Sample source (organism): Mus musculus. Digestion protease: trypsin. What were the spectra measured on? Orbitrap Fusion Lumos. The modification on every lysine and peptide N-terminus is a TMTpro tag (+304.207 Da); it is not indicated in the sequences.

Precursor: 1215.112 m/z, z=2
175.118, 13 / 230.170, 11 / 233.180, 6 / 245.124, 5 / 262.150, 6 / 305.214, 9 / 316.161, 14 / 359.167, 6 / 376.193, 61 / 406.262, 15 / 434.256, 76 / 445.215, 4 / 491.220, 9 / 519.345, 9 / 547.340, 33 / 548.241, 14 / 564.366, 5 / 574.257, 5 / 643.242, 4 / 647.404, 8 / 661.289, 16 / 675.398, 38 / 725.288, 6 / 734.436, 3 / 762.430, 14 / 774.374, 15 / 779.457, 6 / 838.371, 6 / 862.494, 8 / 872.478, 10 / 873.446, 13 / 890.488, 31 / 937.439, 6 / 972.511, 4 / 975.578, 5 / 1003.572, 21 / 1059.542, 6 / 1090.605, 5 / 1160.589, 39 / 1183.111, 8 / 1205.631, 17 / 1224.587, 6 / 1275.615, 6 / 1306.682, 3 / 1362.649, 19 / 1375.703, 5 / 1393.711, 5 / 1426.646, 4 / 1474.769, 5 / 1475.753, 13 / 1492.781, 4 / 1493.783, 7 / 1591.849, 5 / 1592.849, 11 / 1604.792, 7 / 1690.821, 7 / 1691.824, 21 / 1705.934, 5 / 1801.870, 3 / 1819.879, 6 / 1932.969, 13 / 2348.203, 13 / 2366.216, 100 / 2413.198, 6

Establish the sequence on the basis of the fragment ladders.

The neutral mass calculated from the precursor m/z 1215.112 and charge 2+ is 2428.209 Da.

y series, reading in from the C-terminus, initial value water plus a proton (19.018):
y1 175.118: +156.100 = R
y2 262.150: +87.032 = S
y3 376.193: +114.043 = N
y4 491.220: +115.027 = D
y6 725.288: +234.068 = a gap that may be C + M, or M(+15.99) + S (this step gives no order)
y7 838.371: +113.083 = L/I
y8 937.439: +99.068 = V
y? 1224.587: +287.148 = a gap that may be M + R (this step gives no order)
y? 1426.646: +202.059 = a gap that may be A + M, or C + V, or D + S (this step gives no order)
Delta (MH+ - last y): 1002.57 = an unresolved gap

In the b series, reading runs from the N-terminus and begins at a proton (1.007):
b1 434.256: +433.249 = E with the terminal +304.21
b2 547.340: +113.084 = L/I
b3 675.398: +128.058 = Q
b4 762.430: +87.032 = S
b5 890.488: +128.058 = Q
b6 1003.572: +113.084 = L/I
b7 1090.605: +87.033 = S
b8 1205.631: +115.026 = D
b9 1306.682: +101.051 = T
b10 1393.711: +87.029 = S
b11 1492.781: +99.070 = V
b12 1591.849: +99.068 = V

Sequence with mass gaps: ELQSQLSDTSVVL[234.068 Da]DNSR. Any L could be I.

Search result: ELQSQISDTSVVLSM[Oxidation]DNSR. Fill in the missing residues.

Gap 234.068 -> SM[Oxidation] (234.067)
Calculated mass 2428.208 Da; observed 2428.209 Da.

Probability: 99%
Peak annotations: 175.12 y(1), 262.15 y(2), 376.19 y(3), 491.22 y(4), 725.29 y(6), 838.37 y(7), 937.44 y(8), 1224.59 y(11), 1426.65 y(13), 434.26 b(1), 547.34 b(2), 675.40 b(3), 762.43 b(4), 890.49 b(5), 1003.57 b(6), 1090.61 b(7), 1205.63 b(8), 1306.68 b(9), 1393.71 b(10), 1492.78 b(11), 1591.85 b(12), 245.12 y(2)-NH3, 359.17 y(3)-NH3, 574.26 y(5)-CH4SO, 661.29 y(6)-CH4SO, 774.37 y(7)-CH4SO, 873.45 y(8)-CH4SO, 972.51 y(9)-CH4SO, 1059.54 y(10)-CH4SO, 1160.59 y(11)-CH4SO, 1275.62 y(12)-CH4SO, 1362.65 y(13)-CH4SO, 1690.82 y(16)-CH4SO, 872.48 b(5)-H2O, 1375.70 b(10)-H2O, 1474.77 b(11)-H2O, 1475.75 b(11)-NH3, 406.26 a(1), 519.35 a(2), 647.40 a(3), 734.44 a(4), 862.49 a(5), 975.58 a(6), 1183.11 p-CH4SO++, 305.21 intact tag